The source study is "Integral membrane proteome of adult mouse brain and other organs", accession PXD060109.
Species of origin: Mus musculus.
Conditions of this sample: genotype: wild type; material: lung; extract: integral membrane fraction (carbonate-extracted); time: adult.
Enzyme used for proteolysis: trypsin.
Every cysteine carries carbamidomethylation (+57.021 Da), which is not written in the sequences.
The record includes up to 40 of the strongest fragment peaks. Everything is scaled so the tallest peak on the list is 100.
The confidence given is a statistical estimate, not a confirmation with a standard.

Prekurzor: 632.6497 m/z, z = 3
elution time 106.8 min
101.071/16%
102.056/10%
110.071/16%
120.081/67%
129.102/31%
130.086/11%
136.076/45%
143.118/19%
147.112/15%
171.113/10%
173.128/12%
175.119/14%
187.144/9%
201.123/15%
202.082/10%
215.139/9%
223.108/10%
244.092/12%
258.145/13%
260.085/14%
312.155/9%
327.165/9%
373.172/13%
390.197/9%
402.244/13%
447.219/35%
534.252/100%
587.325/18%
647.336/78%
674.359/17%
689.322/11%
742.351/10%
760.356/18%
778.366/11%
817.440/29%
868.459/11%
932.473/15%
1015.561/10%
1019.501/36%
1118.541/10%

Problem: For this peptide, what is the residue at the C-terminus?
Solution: Lysine (K)

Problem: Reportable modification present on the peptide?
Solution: Negative.

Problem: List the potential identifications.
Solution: GGSFSGTLAVSDGLLSGNEK (0.99)

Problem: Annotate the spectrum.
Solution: 534.252 y5+; 647.336 y6+; 120.081 imm F; 1019.501 y10+; 447.219 y4+; 129.102 y1-H2O+; 817.440 y8+; 143.118 int AV-CO; 760.356 b9-H2O+; 201.123 int LS; 147.112 y1+; 932.473 y9+; 260.085 int SDG; 258.145 y2-H2O+; 373.172 y3-NH3+; 244.092 int NE; 173.128 int LS-CO; 778.366 b9+; 689.322 b8-H2O+; 130.086 y1-NH3+; 202.082 b3+; 171.113 int AV; 102.056 imm E; 390.197 y3+; 187.144 int TL-CO; 215.139 int TL